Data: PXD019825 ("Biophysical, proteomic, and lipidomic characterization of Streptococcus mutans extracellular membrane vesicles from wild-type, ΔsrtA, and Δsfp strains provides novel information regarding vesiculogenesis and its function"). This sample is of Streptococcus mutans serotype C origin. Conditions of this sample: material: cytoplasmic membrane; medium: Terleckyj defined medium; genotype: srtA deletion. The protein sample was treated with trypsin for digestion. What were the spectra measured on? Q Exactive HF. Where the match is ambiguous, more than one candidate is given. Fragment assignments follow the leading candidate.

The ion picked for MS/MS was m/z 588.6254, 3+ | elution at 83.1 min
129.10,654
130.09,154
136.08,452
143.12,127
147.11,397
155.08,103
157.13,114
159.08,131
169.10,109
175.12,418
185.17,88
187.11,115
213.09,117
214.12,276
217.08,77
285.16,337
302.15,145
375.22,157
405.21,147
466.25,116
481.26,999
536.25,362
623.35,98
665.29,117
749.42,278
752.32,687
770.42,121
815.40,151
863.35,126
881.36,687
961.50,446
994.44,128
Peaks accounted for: nothing assigned
Top candidate: unidentified
Neutral mass: 1762.854 Da